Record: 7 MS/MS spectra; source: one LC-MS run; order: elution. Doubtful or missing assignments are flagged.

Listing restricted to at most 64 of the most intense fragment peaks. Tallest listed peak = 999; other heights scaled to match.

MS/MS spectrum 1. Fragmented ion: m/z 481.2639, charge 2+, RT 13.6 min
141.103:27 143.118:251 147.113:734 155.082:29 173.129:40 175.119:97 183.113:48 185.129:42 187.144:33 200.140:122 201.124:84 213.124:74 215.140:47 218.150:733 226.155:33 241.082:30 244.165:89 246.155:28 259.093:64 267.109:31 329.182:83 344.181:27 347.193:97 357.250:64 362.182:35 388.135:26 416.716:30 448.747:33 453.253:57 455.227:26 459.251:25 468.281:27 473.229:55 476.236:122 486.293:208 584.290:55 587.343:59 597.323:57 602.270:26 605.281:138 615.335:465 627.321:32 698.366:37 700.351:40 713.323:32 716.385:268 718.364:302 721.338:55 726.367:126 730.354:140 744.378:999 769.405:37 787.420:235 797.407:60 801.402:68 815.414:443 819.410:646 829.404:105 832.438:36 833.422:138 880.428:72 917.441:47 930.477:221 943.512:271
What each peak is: 147.113 y1+, 187.144 int TL-CO, 200.140 y2-H2O+, 201.124 y2-NH3+, 215.140 int TL, 218.150 y2+, 226.155 b2-H2O+, 241.082 int EE-H2O, 244.165 b2+, 259.093 int EE, 329.182 y3-H2O+, 344.181 int TLE, 347.193 y3+, 357.250 b3+, 388.135 int EEE, 468.281 b4-H2O+, 476.236 y4+, 486.293 b4+, 587.343 a5+, 597.323 b5-H2O+, 605.281 y5+, 615.335 b5+, 700.351 y6-H2O+, 716.385 a6+, 718.364 y6+, 726.367 b6-H2O+, 744.378 b6+, 787.420 a7+, 797.407 b7-H2O+, 801.402 y7-H2O+, 815.414 b7+, 819.410 y7+
Best hit: K[+14.0157]TLEEEAK [90%]
Modified residues: methylation on K1 | Elemental formula: C41H72N10O16 | Matched intensity: 75% | Bond coverage: 7 of 7

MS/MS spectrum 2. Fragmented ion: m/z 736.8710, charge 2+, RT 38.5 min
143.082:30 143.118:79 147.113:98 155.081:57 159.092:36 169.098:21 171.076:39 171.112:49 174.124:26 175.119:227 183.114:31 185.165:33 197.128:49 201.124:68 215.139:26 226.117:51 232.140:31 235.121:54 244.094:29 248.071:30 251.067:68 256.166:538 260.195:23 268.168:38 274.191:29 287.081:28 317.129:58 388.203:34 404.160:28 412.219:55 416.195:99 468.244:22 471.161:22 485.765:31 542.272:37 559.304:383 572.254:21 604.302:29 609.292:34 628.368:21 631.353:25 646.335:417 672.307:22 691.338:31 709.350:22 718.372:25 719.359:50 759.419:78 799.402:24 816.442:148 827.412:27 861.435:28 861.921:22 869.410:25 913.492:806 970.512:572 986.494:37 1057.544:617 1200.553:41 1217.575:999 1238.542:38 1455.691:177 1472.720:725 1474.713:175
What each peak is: 143.118 int GL-CO, 155.081 int GP, 171.112 int GL, 175.119 y1+, 183.114 int LS-H2O, 201.124 int LS, 248.071 int C[+57.0215]S, 256.166 b2+, 268.168 int PGL, 274.191 y2+, 317.129 int K[+27.9949]C[+57.0215], 388.203 a3+, 404.160 int K[+27.9949]C[+57.0215]S, 416.195 b3+, 485.765 y10++, 542.272 y5-NH3+, 559.304 y5+, 609.292 y12++, 646.335 y6+, 759.419 y7+, 799.402 y8-NH3+, 816.442 y8+, 827.412 b8+, 913.492 y9+, 970.512 y10+, 1057.544 y11+, 1200.553 y12-NH3+, 1217.575 y12+
Best hit: VK[+27.9949]C[+57.0215]SGPGLSPGMVR [90%]
Modified residues: formylation on K2 and carbamidomethylation on C3 | Elemental formula: C61H105N19O19S2 | Matched intensity: 72% | Bond coverage: 10 of 13

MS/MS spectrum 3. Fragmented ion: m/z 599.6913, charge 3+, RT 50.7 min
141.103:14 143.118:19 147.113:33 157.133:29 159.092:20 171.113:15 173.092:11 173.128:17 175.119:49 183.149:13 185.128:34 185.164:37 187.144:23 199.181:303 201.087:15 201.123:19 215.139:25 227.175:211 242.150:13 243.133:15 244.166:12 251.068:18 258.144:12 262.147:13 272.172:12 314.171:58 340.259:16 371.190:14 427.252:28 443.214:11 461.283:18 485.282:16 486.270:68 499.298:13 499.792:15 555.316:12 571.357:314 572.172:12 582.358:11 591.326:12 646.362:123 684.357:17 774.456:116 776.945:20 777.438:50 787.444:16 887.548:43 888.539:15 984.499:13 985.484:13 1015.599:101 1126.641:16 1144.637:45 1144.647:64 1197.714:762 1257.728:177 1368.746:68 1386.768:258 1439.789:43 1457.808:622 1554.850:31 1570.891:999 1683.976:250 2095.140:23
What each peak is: 157.133 int LA-CO, 173.092 int AE-CO, 175.119 y1+, 185.128 int LA, 199.181 a2+, 201.087 int AE, 215.139 int EL-CO, 227.175 b2+, 242.150 int QL, 243.133 int EL, 314.171 int LAE, 340.259 b3+, 371.190 int LEQ, 427.252 int LLAE, 443.214 int AELE, 461.283 y4+, 499.298 y9-H2O++, 499.792 y9-NH3++, 646.362 y6+, 774.456 y7+, 776.945 y14-H2O++, 777.438 y14-NH3++, 887.548 y8+, 1015.599 y9+, 1126.641 y10-H2O+, 1144.647 y10+, 1257.728 y11+, 1368.746 y12-H2O+, 1386.768 y12+, 1439.789 y13-H2O+, 1457.808 y13+, 1570.891 y14+, 1683.976 y15+
Best hit: ILLAELEQLKGQGK[+14.0157]SR [85%]
Modified residues: methylation on K14 | Elemental formula: C79H141N23O24 | Matched intensity: 70% | Bond coverage: 12 of 15

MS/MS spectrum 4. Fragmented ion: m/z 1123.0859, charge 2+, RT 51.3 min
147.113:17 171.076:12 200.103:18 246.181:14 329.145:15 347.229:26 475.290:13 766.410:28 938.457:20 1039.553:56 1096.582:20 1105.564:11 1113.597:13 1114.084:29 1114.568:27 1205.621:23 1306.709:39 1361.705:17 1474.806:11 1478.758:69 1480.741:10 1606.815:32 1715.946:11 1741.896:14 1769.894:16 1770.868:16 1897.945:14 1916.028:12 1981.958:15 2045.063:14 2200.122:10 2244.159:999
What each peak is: 147.113 y1+, 200.103 b2+, 246.181 y2+, 329.145 b3+, 347.229 y3+, 475.290 y4+, 766.410 y6+, 938.457 y8+, 1039.553 b9+, 1096.582 b10+, 1114.084 parent-NH3++, 1205.621 y11+, 1306.709 b12+, 1361.705 y12+, 1474.806 y13+, 1478.758 b14+, 1606.815 b15+, 1715.946 y15+, 1741.896 a16+, 1769.894 b16+, 1897.945 b17+, 1916.028 y17+, 1981.958 b18-NH3+, 2045.063 y18+, 2244.159 parent+
Best hit: AQEAEQLLRGPLGDQYQTVK via the M+1 peak [99%]
Modified residues: none | Elemental formula: C97H158N28O33 | Matched intensity: 94% | Bond coverage: 14 of 19

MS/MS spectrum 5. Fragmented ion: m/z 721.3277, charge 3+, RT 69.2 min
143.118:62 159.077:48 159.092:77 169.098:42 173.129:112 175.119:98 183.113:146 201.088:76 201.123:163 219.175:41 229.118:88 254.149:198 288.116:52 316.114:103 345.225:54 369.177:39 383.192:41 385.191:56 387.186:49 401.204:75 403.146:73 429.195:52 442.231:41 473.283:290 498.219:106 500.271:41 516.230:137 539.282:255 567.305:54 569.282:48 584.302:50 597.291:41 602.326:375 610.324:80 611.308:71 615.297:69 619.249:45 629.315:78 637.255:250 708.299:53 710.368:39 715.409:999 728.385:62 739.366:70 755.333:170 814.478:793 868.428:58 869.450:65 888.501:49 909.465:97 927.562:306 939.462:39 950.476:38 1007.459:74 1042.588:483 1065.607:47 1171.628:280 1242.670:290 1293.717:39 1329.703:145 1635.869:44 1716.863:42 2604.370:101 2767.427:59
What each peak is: 159.077 a2+, 159.092 imm(W), 442.231 y4-H3PO4+, 539.282 y5-H3PO4+, 610.324 y6-H3PO4+, 619.249 y5-H2O+, 637.255 y5+, 708.299 y6+, 739.366 y7-H3PO4+, 755.333 b7+, 868.428 b8+, 909.465 y9-H3PO4+, 939.462 b9+, 1007.459 y9+
Best hit: EGWDPAVLASEGLEAPPS[+79.9663]EK [85%]
Modified residues: phosphorylation on S18 | Elemental formula: C92H141N22O36P | Matched intensity: 17% | Bond coverage: 6 of 19

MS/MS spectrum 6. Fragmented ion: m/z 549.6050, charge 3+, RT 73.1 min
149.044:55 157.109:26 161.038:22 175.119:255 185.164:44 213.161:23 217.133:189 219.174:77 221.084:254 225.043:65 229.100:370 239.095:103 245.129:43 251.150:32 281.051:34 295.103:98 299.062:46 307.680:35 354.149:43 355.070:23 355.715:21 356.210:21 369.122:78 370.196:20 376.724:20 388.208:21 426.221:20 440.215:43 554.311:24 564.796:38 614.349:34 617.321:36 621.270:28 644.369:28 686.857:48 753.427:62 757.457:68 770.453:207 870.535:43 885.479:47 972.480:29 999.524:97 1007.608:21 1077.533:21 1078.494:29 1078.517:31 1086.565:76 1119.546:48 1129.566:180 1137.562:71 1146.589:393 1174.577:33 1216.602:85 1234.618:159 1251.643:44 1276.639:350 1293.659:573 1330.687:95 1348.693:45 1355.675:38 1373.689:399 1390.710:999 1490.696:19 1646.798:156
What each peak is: nothing assigned
Best hit: no peptide assigned

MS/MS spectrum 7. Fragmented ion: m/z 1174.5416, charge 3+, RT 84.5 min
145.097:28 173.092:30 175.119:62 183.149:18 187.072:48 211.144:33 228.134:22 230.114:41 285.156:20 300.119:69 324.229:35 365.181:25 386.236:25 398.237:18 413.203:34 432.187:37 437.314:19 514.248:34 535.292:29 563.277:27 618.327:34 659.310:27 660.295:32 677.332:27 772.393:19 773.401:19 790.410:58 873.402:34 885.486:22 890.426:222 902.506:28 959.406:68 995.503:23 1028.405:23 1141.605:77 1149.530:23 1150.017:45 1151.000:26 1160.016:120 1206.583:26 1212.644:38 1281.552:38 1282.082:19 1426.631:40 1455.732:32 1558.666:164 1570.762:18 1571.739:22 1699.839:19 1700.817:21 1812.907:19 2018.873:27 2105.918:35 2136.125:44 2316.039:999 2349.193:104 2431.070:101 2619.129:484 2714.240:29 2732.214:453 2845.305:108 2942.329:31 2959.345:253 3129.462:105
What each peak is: 145.097 a2+, 173.092 b2+, 175.119 y1+, 183.149 int PL-CO, 211.144 int PL, 228.134 int IN, 230.114 b3+, 285.156 int GIN, 413.203 int DPLS, 432.187 b5-H2O+, 535.292 a6+, 563.277 b6+, 659.310 b7-H2O+, 660.295 b7-NH3+, 677.332 b7+, 772.393 b8-H2O+, 790.410 b8+, 873.402 y7-NH3+, 885.486 b9-H2O+, 890.426 y7+, 959.406 y15++, 1149.530 y19-H2O++, 1150.017 y19-NH3++, 1206.583 b12+, 1281.552 y21++, 1426.631 y11-H2O+, 1558.666 y12+, 2018.873 y16+, 2105.918 y17+, 2316.039 y19+, 2431.070 y20+, 2619.129 y22+, 2732.214 y23+, 2845.305 y24+, 2942.329 y25-NH3+, 2959.345 y25+, 3129.462 y27+
Best hit: TAGYGINILGMDPLSTPFDNEFYN[+0.9840]GLC[+57.0215]NRDR [90%]; TAGYGINILGMDPLSTPFDN[+0.9840]EFYNGLC[+57.0215]NRDR [10%]
Modified residues: deamidation on N24 and carbamidomethylation on C27 | Elemental formula: C153H229N41O51S2 | Matched intensity: 79% | Bond coverage: 16 of 30

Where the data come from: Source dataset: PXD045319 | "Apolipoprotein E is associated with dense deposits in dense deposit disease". The sample material stems from Homo sapiens. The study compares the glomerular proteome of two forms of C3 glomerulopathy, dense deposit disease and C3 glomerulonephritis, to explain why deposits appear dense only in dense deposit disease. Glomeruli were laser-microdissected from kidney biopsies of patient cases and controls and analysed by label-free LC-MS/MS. Sample conditions: material: laser-microdissected glomeruli (FFPE kidney biopsy); clinical group: C3 glomerulonephritis. Protease for the digest: trypsin.